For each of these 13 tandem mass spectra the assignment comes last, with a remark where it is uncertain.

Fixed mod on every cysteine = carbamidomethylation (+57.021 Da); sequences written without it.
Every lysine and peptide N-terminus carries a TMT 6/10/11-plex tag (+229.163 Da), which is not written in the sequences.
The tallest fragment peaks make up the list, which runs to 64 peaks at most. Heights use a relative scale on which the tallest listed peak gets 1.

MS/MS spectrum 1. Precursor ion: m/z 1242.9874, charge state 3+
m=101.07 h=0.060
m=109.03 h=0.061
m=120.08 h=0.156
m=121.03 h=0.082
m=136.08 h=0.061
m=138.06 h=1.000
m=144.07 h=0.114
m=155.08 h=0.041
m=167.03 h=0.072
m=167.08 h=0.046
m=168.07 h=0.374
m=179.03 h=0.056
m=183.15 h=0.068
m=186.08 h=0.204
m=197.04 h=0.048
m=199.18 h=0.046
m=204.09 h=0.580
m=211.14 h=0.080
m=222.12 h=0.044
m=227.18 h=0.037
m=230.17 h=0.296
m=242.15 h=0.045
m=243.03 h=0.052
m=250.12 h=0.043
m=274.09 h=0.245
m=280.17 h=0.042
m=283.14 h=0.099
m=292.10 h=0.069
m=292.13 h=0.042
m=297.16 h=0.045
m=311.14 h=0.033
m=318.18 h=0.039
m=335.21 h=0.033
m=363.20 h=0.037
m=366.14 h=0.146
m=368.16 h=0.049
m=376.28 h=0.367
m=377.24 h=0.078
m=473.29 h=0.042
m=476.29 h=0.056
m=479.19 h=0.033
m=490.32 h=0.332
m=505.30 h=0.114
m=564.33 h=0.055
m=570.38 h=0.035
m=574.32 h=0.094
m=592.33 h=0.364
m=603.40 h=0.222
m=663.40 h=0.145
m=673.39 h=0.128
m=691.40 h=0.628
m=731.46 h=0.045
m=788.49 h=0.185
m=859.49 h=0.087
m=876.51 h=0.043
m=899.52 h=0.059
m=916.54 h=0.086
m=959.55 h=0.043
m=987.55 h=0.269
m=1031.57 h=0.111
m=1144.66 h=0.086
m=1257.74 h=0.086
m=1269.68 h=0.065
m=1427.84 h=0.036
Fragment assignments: none
Possible identities: no peptide assigned
Observed mass: 3725.940 Da

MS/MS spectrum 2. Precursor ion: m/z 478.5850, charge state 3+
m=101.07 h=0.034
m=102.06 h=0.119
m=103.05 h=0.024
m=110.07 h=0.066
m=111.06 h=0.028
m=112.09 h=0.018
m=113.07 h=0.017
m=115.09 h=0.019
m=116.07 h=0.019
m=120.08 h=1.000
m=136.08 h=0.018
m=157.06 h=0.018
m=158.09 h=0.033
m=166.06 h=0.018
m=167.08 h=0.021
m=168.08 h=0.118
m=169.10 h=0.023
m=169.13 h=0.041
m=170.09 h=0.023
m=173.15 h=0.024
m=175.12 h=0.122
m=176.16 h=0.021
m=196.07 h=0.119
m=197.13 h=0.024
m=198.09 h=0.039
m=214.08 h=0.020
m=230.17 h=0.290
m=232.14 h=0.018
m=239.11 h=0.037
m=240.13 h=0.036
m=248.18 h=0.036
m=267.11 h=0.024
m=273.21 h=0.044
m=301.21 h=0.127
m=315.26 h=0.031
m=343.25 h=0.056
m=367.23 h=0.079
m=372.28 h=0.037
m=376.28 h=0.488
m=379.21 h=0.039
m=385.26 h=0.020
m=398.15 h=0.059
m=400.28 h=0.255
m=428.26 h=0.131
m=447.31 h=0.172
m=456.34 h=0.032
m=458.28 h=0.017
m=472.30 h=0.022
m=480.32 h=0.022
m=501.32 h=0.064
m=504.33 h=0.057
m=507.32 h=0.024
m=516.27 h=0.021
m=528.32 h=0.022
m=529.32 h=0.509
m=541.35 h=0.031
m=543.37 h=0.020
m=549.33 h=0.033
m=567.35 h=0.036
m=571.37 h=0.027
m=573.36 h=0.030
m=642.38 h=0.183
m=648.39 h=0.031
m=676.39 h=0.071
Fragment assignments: 376.28 y1+, 447.31 y2+, 504.33 y3+, 301.21 b1+, 400.28 b2+, 529.32 b3+, 676.39 b4+, 573.36 y4-H3PO4+, 273.21 a1+, 372.28 a2+, 501.32 a3+, 648.39 a4+, 102.06 Imm-E, 120.08 Imm-F, 230.17 tag ion
Possible identities: {"AVEFSS[Phospho]GAK": "60%", "AVEFS[Phospho]SGAK": "35%"}
From protein: Adenomatous polyposis coli protein (APC, P25054); Protein positions: 1351-1359; Observed mass: 1432.733 Da

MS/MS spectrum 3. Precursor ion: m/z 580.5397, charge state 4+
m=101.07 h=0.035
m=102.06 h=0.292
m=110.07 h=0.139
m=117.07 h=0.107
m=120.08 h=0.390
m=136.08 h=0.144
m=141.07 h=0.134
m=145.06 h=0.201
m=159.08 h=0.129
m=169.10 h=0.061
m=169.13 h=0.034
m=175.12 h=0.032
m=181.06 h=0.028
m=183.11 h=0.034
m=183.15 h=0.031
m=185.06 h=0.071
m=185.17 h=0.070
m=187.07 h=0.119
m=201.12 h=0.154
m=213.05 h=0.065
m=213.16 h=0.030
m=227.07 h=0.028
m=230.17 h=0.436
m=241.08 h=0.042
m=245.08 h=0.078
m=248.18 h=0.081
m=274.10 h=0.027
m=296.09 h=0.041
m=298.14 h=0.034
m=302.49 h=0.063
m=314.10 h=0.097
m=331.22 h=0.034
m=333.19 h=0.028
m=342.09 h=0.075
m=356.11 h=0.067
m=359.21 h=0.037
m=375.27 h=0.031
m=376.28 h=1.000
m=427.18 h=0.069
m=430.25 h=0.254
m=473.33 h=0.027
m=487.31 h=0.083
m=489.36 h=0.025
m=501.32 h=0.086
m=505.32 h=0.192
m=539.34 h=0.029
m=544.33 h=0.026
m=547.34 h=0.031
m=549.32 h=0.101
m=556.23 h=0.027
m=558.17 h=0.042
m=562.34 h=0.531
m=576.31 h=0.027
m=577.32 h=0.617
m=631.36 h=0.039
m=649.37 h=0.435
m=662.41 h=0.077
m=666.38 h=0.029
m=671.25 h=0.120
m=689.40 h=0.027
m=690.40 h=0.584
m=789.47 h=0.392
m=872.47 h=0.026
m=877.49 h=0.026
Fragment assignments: 376.28 y1+, 505.32 y2+, 562.34 y3+, 649.37 y4+, 877.49 y6+, 359.21 b1+, 430.25 b2+, 577.32 b3+, 690.40 b4+, 789.47 b5+, 487.31 y2-H2O+, 544.33 y3-H2O+, 631.36 y4-H2O+, 331.22 a1+, 549.32 a3+, 662.41 a4+, 117.07 internal SG-CO, 145.06 internal SG, 159.08 internal GE-CO, 183.11 internal IS-H2O, 185.17 internal LV-CO, 187.07 internal GE, 201.12 internal IS, 213.16 internal LV, 227.07 internal DE-H2O, 245.08 internal DE, 274.10 internal SGE, 102.06 Imm-E, 120.08 Imm-F, 230.17 tag ion
Possible identities: {"EAFLVLS[Phospho]DEEDISGEK": "99%"}
From protein: Activating transcription factor 7-interacting protein 1 (ATF7IP, Q6VMQ6); Protein positions: 490-505; Observed mass: 2318.130 Da

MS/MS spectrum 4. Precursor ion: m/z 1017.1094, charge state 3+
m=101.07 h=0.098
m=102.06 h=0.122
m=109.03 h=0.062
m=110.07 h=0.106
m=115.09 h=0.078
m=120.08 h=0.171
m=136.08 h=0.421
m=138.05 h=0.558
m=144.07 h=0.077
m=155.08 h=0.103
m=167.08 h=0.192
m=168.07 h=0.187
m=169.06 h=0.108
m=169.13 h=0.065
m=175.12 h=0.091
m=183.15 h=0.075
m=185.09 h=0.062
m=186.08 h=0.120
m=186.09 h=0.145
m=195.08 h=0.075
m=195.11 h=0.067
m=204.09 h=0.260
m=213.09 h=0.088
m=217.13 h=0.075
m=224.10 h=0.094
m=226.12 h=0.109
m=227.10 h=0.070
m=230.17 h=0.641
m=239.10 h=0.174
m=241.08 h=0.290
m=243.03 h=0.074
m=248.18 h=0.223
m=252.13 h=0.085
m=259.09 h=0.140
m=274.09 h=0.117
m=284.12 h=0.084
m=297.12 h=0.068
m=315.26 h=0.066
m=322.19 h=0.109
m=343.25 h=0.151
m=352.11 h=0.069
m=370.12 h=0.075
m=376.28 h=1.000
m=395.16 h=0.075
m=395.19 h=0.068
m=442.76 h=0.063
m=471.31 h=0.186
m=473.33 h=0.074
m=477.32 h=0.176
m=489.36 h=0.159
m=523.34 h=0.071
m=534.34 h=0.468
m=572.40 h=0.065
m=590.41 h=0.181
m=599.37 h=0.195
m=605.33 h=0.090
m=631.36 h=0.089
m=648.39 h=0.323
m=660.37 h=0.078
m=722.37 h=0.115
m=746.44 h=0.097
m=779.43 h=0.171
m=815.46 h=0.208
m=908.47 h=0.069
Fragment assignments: none
Possible identities: unknown
Observed mass: 3048.306 Da

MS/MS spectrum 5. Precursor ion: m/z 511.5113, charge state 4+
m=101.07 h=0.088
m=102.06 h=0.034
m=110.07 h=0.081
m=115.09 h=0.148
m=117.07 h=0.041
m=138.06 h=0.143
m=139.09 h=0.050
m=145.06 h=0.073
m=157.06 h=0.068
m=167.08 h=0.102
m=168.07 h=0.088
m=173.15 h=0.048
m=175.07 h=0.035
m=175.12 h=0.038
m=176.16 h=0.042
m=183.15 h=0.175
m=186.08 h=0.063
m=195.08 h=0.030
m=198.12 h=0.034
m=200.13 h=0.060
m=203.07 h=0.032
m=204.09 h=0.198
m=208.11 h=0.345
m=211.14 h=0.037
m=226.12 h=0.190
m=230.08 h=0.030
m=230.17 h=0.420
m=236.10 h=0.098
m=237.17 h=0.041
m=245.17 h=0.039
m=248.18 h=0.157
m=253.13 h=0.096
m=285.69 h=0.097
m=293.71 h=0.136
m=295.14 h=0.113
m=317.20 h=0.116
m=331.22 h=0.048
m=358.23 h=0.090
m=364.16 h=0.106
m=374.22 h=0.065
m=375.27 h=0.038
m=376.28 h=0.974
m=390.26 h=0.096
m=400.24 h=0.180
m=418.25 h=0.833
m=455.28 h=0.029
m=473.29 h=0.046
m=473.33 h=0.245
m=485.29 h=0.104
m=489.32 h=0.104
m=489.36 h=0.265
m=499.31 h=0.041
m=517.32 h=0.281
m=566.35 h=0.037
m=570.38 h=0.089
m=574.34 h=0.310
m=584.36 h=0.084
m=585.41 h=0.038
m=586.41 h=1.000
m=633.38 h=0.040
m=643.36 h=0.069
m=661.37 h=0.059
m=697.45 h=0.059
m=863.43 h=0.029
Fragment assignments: none
Possible identities: no peptide assigned
Observed mass: 2042.016 Da

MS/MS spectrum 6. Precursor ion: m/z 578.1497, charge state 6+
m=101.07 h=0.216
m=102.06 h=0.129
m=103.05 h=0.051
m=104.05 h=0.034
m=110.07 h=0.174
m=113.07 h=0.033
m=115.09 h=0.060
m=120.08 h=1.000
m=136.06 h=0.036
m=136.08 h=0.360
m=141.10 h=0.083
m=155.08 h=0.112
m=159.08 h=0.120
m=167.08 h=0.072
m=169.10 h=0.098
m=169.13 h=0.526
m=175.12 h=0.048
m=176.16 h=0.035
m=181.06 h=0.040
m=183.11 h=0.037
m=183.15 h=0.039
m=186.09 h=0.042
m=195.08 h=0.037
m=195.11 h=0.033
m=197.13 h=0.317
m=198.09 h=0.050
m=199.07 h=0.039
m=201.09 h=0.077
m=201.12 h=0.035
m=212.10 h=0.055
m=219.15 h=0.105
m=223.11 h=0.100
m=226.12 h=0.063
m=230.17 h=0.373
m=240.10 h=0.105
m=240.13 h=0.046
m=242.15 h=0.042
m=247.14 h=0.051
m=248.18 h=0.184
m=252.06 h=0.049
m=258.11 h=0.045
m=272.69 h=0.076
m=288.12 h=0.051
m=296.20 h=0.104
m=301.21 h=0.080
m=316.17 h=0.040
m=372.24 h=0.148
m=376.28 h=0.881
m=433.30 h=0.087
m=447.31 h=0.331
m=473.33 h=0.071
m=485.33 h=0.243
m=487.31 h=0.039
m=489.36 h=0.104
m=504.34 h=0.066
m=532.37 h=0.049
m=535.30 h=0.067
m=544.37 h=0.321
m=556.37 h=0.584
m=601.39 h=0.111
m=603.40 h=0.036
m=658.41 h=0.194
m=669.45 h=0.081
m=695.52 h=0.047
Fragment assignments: none
Possible identities: unidentified
Observed mass: 3462.855 Da

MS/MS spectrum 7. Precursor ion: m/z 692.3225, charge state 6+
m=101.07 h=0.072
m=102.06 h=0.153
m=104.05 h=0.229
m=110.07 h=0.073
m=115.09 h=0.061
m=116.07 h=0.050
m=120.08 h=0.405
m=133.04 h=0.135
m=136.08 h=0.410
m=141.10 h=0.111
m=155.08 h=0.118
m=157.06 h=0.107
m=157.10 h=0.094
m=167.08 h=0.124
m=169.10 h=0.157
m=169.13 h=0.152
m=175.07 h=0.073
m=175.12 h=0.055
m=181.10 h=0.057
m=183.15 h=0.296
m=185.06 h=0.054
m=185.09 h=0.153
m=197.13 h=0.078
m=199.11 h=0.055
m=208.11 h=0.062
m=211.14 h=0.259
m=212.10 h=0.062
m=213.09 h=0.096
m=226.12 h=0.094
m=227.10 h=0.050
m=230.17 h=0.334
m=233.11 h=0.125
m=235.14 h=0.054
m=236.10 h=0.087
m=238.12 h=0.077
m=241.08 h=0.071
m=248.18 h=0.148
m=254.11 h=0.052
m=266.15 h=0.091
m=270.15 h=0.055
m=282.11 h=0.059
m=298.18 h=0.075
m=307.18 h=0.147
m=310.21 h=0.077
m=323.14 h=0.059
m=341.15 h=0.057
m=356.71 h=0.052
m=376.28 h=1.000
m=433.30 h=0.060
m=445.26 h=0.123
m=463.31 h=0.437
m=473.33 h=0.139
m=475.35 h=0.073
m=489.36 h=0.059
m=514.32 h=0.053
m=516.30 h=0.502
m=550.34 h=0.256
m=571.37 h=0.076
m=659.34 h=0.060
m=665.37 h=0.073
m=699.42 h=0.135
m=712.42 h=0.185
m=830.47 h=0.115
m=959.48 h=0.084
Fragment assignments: none
Possible identities: unknown
Observed mass: 4147.891 Da

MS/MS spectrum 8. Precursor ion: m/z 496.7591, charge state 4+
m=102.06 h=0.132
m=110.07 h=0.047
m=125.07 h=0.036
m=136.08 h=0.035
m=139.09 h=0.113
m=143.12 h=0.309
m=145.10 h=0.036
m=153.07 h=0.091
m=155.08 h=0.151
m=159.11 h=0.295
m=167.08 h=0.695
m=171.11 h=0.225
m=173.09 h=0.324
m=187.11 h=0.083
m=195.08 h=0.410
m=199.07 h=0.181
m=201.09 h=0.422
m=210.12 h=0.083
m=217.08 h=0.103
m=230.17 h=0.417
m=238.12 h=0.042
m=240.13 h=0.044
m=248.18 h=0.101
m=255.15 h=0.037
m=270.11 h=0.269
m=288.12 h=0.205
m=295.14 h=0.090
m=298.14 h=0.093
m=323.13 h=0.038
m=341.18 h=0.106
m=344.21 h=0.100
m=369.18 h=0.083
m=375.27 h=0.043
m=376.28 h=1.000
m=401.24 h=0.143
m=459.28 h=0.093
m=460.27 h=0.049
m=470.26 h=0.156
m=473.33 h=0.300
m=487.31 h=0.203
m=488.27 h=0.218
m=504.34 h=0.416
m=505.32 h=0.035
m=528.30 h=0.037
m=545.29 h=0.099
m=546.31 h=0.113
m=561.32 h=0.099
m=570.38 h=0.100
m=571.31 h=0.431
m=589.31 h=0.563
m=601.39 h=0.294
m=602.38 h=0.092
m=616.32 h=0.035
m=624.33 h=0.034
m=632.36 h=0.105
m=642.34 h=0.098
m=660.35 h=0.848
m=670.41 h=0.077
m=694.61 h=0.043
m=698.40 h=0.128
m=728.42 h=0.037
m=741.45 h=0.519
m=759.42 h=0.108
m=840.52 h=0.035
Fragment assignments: 376.28 y1+, 504.34 y2+, 601.39 y3+, 344.21 b1+, 401.24 b2+, 488.27 b3+, 589.31 b4+, 660.35 b5+, 759.42 b6+, 487.31 y2-NH3+, 670.41 y4-H3PO4+, 741.45 y5-H3PO4+, 840.52 y6-H3PO4+, 470.26 b3-H2O+, 571.31 b4-H2O+, 642.34 b5-H2O+, 460.27 a3+, 561.32 a4+, 632.36 a5+, 143.12 internal AV-CO, 145.10 internal TA-CO, 155.08 internal TA-H2O, 159.11 internal SV-CO, 171.11 internal AV, 173.09 internal TA, 187.11 internal SV, 199.07 internal ES-H2O, 201.09 internal AE, 217.08 internal ES, 270.11 internal AES-H2O, 288.12 internal AES, 102.06 Imm-E, 230.17 tag ion, 602.38 y3+ 13C
Possible identities: {"NGSTAVAESVAS[Phospho]PQK": "98%"}
From protein: TP53-binding protein 1 (TP53BP1, Q12888); Protein positions: 1017-1031; Observed mass: 1983.007 Da

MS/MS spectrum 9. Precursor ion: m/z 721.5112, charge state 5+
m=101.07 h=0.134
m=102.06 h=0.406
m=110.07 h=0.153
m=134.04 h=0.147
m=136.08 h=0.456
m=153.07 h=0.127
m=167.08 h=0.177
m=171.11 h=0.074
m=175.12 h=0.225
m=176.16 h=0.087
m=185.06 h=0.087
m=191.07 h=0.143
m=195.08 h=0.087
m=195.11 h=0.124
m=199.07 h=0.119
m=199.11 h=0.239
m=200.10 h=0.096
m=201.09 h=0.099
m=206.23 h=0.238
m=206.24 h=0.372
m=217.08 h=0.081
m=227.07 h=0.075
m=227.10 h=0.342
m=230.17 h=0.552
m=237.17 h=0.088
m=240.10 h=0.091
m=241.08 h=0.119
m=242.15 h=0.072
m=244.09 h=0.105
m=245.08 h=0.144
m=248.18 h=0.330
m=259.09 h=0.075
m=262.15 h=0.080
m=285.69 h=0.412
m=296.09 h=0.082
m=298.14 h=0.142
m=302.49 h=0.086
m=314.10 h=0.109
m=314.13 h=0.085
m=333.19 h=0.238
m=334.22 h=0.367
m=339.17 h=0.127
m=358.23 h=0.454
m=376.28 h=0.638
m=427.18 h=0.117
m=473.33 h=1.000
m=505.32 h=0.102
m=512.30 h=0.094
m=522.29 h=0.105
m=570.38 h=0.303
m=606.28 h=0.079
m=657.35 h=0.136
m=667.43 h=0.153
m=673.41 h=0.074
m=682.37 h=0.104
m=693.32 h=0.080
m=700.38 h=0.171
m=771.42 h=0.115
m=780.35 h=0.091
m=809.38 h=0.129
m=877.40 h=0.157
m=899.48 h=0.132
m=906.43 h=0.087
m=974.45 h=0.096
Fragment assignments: none
Possible identities: no confident match
Observed mass: 3602.520 Da

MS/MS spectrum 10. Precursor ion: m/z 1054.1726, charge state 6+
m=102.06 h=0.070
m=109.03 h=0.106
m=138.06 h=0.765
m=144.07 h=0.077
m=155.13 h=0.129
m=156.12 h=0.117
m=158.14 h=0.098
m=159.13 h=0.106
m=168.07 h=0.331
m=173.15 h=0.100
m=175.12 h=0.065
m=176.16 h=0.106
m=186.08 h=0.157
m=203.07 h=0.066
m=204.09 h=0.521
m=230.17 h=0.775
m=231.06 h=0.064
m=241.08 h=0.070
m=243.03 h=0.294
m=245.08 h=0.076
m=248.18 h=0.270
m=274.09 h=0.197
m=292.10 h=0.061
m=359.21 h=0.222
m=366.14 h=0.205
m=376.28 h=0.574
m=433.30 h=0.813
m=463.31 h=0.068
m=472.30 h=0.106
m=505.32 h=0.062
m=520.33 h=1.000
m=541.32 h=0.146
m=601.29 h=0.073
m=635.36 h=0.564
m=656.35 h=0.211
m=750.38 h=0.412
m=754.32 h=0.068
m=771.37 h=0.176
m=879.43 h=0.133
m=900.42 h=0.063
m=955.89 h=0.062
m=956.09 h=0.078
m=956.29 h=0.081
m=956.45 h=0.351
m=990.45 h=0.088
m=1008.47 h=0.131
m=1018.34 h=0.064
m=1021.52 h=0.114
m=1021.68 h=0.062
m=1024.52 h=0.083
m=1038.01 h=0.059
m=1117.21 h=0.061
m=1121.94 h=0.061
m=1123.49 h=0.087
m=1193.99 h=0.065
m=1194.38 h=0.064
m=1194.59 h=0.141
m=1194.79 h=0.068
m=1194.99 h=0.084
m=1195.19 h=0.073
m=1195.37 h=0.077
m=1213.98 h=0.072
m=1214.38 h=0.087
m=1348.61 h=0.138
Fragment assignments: none
Possible identities: unassigned
Observed mass: 6318.992 Da

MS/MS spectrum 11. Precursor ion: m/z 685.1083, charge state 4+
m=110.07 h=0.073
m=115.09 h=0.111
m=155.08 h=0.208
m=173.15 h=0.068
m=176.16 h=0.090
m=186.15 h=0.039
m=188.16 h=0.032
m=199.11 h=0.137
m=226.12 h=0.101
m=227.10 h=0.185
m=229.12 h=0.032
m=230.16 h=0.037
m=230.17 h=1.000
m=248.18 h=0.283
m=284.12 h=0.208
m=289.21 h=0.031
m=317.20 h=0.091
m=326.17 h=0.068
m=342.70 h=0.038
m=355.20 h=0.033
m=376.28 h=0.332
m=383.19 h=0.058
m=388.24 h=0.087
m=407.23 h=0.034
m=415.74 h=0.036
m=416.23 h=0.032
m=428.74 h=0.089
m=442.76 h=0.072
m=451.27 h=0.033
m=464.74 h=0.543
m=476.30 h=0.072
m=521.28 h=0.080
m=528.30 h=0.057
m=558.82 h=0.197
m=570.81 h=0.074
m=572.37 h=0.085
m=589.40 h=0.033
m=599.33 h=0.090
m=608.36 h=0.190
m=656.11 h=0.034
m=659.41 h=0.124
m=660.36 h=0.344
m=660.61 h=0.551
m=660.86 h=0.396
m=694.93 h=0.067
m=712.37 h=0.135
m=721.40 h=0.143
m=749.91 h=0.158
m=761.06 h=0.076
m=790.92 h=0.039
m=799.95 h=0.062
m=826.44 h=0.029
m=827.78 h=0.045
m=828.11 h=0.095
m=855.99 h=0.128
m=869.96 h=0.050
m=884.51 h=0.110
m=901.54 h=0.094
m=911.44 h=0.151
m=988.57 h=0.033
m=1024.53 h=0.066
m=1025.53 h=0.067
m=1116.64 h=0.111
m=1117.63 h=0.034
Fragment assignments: 376.28 y1+, 589.40 y3+, 901.54 y6+, 451.27 y6++, 988.57 y7+, 1116.64 y9+, 558.82 y9++, 608.36 y10++, 721.40 y12++, 749.91 y13++, 855.99 y15++, 317.20 b1+, 388.24 b2+, 572.37 y3-NH3+, 659.41 y4-NH3+, 884.51 y6-NH3+, 442.76 y6-NH3++, 528.30 b4-H3PO4+, 342.70 b5-H3PO4++, 407.23 b6-H3PO4++, 464.74 b7-H3PO4++, 521.28 b8-H3PO4++, 570.81 b9-H3PO4++, 599.33 b10-H3PO4++, 712.37 b12-H3PO4++, 1025.53 b19-H3PO4++, 289.21 a1+, 660.36 p-H3PO4++++, 155.08 internal GP, 199.11 internal PE-CO, 226.12 internal PQ, 227.10 internal PE, 229.12 internal DL, 284.12 internal GPE, 326.17 internal PEV, 383.19 internal VGPE, 230.17 tag ion, 660.61 p-H3PO4++++ 13C, 660.86 p-H3PO4++++ 13C2, 1117.63 y9+ 13C
Possible identities: {"SAAS[Phospho]REDLVGPEVGASPQSGRK isolated at M+1": "98%"}
From protein: Ras-specific guanine nucleotide-releasing factor RalGPS2 (RALGPS2, Q86X27); Protein positions: 293-314; Observed mass: 2736.404 Da (M+1 peak)

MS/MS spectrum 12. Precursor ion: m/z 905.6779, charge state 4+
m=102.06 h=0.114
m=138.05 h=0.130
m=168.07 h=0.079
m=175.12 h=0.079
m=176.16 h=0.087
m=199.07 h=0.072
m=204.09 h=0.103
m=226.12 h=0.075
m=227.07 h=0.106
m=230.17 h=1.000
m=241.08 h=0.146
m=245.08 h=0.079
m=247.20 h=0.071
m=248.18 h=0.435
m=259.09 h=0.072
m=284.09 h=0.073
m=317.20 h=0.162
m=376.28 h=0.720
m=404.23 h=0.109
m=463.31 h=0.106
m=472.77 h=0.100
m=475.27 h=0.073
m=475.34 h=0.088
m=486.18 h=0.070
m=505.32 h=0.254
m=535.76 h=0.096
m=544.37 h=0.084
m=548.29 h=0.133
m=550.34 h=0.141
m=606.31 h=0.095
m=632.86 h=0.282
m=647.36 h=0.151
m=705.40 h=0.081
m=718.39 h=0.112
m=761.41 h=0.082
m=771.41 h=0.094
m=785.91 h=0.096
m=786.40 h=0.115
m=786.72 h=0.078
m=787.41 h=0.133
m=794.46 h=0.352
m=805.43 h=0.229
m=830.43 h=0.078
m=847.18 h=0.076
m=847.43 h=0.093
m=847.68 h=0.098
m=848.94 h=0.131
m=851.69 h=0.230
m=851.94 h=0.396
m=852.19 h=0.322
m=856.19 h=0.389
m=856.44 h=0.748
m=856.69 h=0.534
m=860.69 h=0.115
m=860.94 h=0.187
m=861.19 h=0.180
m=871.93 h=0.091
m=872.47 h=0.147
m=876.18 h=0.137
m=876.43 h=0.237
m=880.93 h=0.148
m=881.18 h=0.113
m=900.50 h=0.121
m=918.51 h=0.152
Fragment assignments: none
Possible identities: unidentified
Observed mass: 3618.682 Da

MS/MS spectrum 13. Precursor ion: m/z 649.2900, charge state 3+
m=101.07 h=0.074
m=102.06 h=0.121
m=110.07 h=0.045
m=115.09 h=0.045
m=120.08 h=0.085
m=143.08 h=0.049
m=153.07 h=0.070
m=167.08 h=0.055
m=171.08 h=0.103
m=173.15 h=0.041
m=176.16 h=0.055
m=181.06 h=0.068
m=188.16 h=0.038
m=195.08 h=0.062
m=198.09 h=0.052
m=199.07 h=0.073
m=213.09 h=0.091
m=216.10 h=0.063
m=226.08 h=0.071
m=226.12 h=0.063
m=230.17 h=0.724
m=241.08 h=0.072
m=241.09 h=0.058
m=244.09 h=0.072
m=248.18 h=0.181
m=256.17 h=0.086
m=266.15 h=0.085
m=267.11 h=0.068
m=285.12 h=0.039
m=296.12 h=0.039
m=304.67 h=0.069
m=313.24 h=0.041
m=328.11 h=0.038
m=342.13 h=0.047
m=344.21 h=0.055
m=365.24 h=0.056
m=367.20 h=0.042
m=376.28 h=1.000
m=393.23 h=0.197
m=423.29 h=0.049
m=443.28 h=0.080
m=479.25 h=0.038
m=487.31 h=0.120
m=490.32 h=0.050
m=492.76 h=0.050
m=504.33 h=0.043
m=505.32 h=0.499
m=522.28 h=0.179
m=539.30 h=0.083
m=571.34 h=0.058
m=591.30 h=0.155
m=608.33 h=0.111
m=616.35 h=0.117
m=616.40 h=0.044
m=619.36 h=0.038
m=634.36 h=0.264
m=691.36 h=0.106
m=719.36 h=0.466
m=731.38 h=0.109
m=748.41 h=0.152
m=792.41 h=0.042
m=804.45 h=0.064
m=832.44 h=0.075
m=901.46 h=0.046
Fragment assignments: 376.28 y1+, 505.32 y2+, 634.36 y3+, 748.41 y4+, 393.23 b1+, 522.28 b2+, 487.31 y2-H2O+, 616.35 y3-H2O+, 731.38 y4-NH3+, 591.30 b3-H3PO4+, 719.36 b4-H3PO4+, 832.44 b5-H3PO4+, 365.24 a1+, 198.09 internal TN-H2O, 216.10 internal TN, 226.08 internal NE-H2O, 244.09 internal NE, 101.07 Imm-Q, 102.06 Imm-E, 230.17 tag ion
Possible identities: {"YES[Phospho]QLS[Phospho]TNEEK": "85%", "YES[Phospho]QLST[Phospho]NEEK": "15%"}
From protein: Zinc transporter ZIP6 (SLC39A6, Q13433); Protein positions: 473-483; Observed mass: 1944.848 Da

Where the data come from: Sample species: Homo sapiens. Mass spectrometer: Q Exactive.